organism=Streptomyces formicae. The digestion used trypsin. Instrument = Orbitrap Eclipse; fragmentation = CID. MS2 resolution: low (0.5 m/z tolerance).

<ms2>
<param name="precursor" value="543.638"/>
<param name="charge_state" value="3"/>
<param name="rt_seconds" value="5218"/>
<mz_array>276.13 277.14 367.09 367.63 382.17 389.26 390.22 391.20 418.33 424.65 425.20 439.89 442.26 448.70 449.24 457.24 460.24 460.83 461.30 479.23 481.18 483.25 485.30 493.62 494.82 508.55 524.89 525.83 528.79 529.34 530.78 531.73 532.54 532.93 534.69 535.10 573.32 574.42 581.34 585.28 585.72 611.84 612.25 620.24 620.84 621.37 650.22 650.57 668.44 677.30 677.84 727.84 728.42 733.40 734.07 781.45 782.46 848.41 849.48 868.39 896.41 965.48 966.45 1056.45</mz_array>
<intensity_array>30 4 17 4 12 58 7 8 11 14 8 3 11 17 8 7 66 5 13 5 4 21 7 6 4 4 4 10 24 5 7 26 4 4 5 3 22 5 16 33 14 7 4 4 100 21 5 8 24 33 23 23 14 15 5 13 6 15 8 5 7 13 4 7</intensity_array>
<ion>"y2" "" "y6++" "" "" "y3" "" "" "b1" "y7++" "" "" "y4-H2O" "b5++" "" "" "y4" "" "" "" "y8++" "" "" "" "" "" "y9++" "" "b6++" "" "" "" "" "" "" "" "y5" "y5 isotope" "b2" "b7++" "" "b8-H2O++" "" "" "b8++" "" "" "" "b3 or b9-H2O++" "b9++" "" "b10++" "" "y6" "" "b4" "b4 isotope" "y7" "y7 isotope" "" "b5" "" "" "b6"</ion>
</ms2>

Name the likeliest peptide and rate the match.
[TMTpro]-IYSLDC[Carbamidomethyl]LALTR, near certain, 99%

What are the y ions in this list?
y2, y3, y4, y5, y6, y7, y8 and y9.

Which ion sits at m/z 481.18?
m/z 481.18 corresponds to y8++, i.e. the last 8 residues (LDCLALTR), charge 2+.